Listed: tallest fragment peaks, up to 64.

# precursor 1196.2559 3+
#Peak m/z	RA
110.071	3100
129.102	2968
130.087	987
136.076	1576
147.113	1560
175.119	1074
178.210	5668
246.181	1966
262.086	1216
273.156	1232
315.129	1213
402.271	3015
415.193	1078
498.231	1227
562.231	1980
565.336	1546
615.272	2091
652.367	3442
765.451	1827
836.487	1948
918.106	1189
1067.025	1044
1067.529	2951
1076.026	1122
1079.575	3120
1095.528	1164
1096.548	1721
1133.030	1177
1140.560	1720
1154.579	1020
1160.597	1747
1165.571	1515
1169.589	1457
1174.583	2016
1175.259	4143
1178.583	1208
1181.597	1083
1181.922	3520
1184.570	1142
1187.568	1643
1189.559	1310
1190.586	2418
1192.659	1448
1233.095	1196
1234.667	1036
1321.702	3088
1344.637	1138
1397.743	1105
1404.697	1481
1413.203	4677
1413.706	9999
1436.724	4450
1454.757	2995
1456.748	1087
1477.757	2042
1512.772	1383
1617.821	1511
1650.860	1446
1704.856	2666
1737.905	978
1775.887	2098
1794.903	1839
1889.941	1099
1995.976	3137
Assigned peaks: -
Best match: unassigned

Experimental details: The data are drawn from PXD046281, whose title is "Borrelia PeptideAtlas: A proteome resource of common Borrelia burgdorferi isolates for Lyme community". The analysed material came from Borreliella burgdorferi.